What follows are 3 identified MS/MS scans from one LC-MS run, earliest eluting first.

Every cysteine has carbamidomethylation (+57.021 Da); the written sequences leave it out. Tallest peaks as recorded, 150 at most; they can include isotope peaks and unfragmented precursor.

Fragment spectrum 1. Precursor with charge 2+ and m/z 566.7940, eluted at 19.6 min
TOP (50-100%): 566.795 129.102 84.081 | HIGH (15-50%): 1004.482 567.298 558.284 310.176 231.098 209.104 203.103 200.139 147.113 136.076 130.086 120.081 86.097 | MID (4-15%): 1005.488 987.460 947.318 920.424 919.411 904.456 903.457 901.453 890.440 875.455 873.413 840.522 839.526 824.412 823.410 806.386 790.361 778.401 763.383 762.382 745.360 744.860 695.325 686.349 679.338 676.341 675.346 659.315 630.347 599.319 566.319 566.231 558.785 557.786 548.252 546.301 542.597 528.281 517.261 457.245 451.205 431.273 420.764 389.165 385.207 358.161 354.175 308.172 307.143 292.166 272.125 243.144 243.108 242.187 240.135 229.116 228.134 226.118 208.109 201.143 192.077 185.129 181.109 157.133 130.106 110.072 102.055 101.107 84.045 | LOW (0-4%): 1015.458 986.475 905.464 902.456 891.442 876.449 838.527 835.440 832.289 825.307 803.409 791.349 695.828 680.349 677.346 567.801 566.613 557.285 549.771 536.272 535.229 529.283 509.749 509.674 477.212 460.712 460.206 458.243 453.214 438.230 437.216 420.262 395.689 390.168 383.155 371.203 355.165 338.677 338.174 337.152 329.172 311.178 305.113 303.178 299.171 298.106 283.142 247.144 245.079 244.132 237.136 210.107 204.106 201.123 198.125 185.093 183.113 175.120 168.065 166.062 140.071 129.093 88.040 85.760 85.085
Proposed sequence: KNQYAAFYK (prob. 0.99)
Peak annotations: 84.045 imm(Q-NH3), 84.081 imm(K-NH3), 85.085 imm(K-NH3) isotope, 101.107 a1, 120.081 imm(F), 129.102 y1-H2O, 130.086 y1-NH3, 130.106 y1-H2O isotope, 136.076 imm(Y), 147.113 y1, 226.118 b2-NH3, 243.144 b2, 292.166 y2-H2O, 310.176 y2, 311.178 y2 isotope, 338.677 b6++, 354.175 b3-NH3, 371.203 b3, 453.214 int. YAAF, 457.245 y3, 477.212 int. NQYA, 528.281 y4, 529.283 y4 isotope, 557.786 precursor-H2O++, 558.284 precursor-NH3++, 558.785 precursor-NH3++ isotope, 566.795 precursor++, 567.298 precursor++ isotope, 567.801 precursor++ 2nd isotope, 599.319 y5, 659.315 b6-NH3, 676.341 b6, 677.346 b6 isotope, 762.382 y6, 763.383 y6 isotope, 806.386 b7-NH3, 823.410 b7, 824.412 b7 isotope, 873.413 y7-NH3, 890.440 y7, 891.442 y7 isotope, 986.475 b8, 987.460 y8-NH3, 1004.482 y8, 1005.488 y8 isotope

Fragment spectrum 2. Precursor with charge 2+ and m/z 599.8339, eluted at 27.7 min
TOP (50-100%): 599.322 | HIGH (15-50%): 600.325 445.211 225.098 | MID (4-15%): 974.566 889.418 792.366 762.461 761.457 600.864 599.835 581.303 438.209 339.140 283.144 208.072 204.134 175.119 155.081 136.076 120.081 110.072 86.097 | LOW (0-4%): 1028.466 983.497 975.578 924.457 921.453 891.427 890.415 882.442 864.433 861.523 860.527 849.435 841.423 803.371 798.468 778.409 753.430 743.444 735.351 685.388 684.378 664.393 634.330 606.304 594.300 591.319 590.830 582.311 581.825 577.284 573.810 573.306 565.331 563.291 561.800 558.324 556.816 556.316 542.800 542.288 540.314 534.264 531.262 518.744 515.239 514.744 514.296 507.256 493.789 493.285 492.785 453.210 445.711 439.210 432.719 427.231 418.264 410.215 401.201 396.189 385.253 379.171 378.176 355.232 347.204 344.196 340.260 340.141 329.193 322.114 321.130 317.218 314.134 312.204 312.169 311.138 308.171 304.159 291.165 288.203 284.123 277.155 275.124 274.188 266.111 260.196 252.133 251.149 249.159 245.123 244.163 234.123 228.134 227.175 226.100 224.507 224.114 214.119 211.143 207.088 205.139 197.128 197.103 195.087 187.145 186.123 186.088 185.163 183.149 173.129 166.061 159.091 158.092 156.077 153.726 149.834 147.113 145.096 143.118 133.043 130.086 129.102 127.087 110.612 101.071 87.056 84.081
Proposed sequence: SHNVPVFTIGK (prob. 0.99)
Peak annotations: 84.081 imm(K-NH3), 86.097 imm(L/I), 87.056 imm(N), 110.072 imm(H), 120.081 imm(F), 129.102 y1-H2O, 130.086 y1-NH3, 147.113 y1, 186.123 y2-H2O, 197.103 a2, 197.128 int. VP, 204.134 y2, 205.139 y2 isotope, 207.088 b2-H2O, 214.119 int. NV, 225.098 b2, 226.100 b2 isotope, 317.218 y3, 321.130 b3-H2O, 322.114 b3-NH3, 339.140 b3, 340.141 b3 isotope, 344.196 int. PVF, 410.215 a4, 418.264 y4, 432.719 b8-H2O++, 438.209 b4, 439.210 b4 isotope, 556.316 y10++, 556.816 y10++ isotope, 558.324 int. PVFTI, 565.331 y5, 590.830 precursor-H2O++, 591.319 precursor-NH3++, 599.835 precursor++, 634.330 b6, 664.393 y6, 743.444 y7-H2O, 761.457 y7, 762.461 y7 isotope, 860.527 y8, 861.523 y8 isotope, 864.433 b8-H2O, 882.442 b8, 974.566 y9, 975.578 y9 isotope
Probably mixed in: YFPGECVATR (2+), giving 175.119 y1, 311.138 b2, 347.204 y3, 606.304 y5, 792.366 y7, 889.418 y8

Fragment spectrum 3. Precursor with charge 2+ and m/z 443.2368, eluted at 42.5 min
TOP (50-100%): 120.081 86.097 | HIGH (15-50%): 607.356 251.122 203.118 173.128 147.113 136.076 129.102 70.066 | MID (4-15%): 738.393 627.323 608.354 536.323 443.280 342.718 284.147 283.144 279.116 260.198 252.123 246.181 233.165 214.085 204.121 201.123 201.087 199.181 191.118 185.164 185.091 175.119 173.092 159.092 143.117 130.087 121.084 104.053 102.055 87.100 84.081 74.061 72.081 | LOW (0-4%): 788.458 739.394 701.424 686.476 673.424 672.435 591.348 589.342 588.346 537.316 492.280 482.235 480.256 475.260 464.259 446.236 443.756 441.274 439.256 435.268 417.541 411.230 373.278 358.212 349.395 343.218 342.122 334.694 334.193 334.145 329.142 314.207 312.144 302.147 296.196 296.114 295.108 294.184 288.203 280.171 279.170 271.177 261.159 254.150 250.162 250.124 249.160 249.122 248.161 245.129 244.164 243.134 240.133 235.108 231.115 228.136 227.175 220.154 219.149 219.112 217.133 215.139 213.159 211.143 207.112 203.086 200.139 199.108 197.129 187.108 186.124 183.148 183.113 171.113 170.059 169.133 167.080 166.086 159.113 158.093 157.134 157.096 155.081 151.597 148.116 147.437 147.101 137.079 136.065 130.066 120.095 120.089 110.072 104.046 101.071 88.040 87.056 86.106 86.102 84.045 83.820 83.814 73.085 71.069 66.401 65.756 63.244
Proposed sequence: FMATFLR (prob. 0.99)
Peak annotations: 74.061 imm(T), 86.097 imm(L/I), 104.053 imm(M), 120.081 imm(F), 121.084 imm(F) isotope, 155.081 int. AT-H2O, 158.093 y1-NH3, 173.092 int. AT, 175.119 y1, 203.086 int. MA, 231.115 int. TF-H2O, 233.165 int. FL-CO, 249.122 int. TF, 251.122 a2, 252.123 a2 isotope, 261.159 int. FL, 271.177 y2-NH3, 279.116 b2, 288.203 y2, 435.268 y3, 536.323 y4, 589.342 y5-H2O, 607.356 y5, 608.354 y5 isotope, 738.393 y6, 739.394 y6 isotope

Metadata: The analysed material came from Psylliodes chrysocephalus. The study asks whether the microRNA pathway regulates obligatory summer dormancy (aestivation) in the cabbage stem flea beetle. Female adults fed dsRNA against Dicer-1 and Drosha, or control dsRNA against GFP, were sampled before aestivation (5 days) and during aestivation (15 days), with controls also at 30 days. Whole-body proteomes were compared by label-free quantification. The sample: material: whole body, adult females (pool of 4). The proteins were cleaved with trypsin. Fragmentation: HCD; instrument: Q Exactive.